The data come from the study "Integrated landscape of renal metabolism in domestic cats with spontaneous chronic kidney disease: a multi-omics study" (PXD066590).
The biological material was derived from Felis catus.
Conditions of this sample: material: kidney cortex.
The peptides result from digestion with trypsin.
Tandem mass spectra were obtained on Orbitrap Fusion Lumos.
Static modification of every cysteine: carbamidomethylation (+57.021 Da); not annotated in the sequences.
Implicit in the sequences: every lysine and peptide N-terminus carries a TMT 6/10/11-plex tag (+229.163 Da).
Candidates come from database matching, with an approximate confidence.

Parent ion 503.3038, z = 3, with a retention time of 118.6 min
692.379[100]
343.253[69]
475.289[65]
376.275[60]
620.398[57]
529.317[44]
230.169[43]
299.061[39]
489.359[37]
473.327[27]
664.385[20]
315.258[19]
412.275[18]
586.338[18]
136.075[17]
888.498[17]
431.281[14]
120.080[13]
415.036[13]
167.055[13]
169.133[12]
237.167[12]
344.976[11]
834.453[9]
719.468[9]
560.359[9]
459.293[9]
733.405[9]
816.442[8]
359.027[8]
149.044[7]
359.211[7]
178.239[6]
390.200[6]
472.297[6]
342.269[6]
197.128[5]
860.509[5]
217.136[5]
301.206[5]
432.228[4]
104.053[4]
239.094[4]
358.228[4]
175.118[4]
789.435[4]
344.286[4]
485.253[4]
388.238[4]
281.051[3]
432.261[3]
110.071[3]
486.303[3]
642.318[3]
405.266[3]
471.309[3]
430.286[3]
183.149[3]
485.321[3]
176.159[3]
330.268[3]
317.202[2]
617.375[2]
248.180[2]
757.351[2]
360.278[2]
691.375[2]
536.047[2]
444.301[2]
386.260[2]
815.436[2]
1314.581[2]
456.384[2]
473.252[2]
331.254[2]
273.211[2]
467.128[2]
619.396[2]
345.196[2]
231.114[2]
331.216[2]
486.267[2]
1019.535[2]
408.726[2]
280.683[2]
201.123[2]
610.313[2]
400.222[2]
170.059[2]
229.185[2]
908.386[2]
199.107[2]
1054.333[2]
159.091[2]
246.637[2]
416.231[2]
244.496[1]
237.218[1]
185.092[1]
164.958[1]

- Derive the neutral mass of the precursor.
  1506.890 Da. Working: subtract the proton mass 1.00728 from the m/z, then multiply by 3.

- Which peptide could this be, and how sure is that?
  EIGYPVMIK (confident)

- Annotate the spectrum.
  imm. M at 104.053; imm. Y at 136.075; tag ion at 230.169; a1+ at 331.216; b1+ at 359.211; y1+ at 376.275; a2+ at 444.301; b2+ at 472.297; y2+ at 489.359; b3+ at 529.317; y3+ at 620.398; a4+ at 664.385; b4+ at 692.379; y4+ at 719.468; b5+ at 789.435; a6+ at 860.509; b6+ at 888.498; b7+ at 1019.535
Further peaks fit a co-eluting peptide: QLDFTLSPK [z=3] - b2+ at 471.309; y2+ at 473.327; y3+ at 560.359; b3+ at 586.338; b4+ at 733.405; b5+ at 834.453